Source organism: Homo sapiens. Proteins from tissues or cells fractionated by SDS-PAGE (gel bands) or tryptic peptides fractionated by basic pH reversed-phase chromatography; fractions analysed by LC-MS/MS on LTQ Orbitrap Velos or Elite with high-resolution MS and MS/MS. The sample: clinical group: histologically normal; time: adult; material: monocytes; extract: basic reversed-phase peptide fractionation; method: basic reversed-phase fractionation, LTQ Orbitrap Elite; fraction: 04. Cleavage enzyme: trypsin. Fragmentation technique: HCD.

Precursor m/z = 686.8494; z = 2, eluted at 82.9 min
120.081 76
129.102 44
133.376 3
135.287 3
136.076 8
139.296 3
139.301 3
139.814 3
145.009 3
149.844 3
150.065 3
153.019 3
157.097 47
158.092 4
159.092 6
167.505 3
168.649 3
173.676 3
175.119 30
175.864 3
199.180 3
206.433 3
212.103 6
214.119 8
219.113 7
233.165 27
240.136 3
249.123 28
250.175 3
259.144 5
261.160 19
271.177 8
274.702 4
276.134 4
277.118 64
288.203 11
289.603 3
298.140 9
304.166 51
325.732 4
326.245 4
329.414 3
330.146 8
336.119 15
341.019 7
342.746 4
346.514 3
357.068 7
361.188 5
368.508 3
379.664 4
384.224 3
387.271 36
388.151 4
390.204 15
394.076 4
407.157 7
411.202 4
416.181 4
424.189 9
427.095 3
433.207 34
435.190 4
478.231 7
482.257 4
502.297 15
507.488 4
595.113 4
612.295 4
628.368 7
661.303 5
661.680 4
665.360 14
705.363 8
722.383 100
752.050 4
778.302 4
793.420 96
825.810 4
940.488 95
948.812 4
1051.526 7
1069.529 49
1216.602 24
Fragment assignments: 175.119 -> y1; 288.203 -> y2; 387.271 -> y3; 502.297 -> y4; 665.360 -> y5; 722.383 -> y6; 793.420 -> y7; 940.488 -> y8; 1069.529 -> y9; 1216.602 -> y10; 157.097 -> b1; 304.166 -> b2; 433.207 -> b3; 158.092 -> y1-NH3; 271.177 -> y2-NH3; 705.363 -> y6-NH3; 1051.526 -> y9-H2O; 129.102 -> a1; 219.113 -> internal-FA; 249.123 -> internal-FE-CO; 276.134 -> internal-FAG; 277.118 -> internal-FE; 336.119 -> internal-GYD; 407.157 -> internal-AGYD; 424.189 -> internal-FEF; 435.190 -> internal-GYDV; 120.081 -> immonium F; 136.076 -> immonium Y
Candidate sequences: {"[Carbamyl]-LFEFAGYDVLR": "near certain, 99%"}
Chemical formula: C65H93N15O18
Monoisotopic mass: 1371.6823 Da
Backbone bonds with an ion: 10 of 10
Source protein: Arginine--tRNA ligase, cytoplasmic (RARS1, P54136)
Residues: 224-234
Observed mass: 1371.684 Da
Residues whose order the peaks leave open: none